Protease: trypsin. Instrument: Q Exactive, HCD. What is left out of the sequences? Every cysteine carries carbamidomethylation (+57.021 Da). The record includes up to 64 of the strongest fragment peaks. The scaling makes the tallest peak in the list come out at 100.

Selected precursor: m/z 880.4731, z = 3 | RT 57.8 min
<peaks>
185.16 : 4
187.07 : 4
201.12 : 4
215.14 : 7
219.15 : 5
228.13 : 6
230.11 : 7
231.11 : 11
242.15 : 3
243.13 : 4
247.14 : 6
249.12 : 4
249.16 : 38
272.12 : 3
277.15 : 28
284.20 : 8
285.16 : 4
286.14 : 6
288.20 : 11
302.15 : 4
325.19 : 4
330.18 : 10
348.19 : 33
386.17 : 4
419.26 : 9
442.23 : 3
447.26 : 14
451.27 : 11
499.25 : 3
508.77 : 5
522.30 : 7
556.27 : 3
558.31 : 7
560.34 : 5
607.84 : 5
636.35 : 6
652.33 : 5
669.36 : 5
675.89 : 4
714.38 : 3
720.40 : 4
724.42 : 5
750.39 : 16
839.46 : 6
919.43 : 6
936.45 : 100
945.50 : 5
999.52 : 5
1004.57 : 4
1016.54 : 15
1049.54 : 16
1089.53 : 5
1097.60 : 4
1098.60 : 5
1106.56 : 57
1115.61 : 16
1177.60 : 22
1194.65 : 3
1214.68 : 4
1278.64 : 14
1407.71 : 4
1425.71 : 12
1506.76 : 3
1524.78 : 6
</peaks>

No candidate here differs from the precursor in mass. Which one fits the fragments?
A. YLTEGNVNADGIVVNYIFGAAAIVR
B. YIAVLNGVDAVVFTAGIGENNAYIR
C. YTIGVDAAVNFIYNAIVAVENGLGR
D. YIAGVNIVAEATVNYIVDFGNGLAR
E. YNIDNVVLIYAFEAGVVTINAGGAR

It is B, YIAVLNGVDAVVFTAGIGENNAYIR.

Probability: 90%
Explained peaks: 288.20 is y2 | 451.27 is y3 | 522.30 is y4 | 636.35 is y5 | 750.39 is y6 | 936.45 is y8 | 1049.54 is y9 | 1106.56 is y10 | 1177.60 is y11 | 1278.64 is y12 | 1425.71 is y13 | 1524.78 is y14 | 277.15 is b2 | 348.19 is b3 | 447.26 is b4 | 560.34 is b5 | 945.50 is b9 | 1016.54 is b10 | 1115.61 is b11 | 1214.68 is b12 | 919.43 is y8-NH3 | 1089.53 is y10-NH3 | 1407.71 is y13-H2O | 1506.76 is y14-H2O | 330.18 is b3-H2O | 714.38 is b7-NH3 | 999.52 is b10-NH3 | 1097.60 is b11-H2O | 249.16 is a2 | 419.26 is a4 | 187.07 is internal DA | 219.15 is internal VF-CO | 228.13 is internal LN | 230.11 is internal TAG | 231.11 is internal FT-H2O | 242.15 is internal AGI | 247.14 is internal VF | 249.12 is internal FT | 272.12 is internal GVD | 284.20 is internal IAV | 285.16 is internal LNG | 286.14 is internal VDA | 386.17 is internal NGVD | 1098.60 is b11-H2O isotope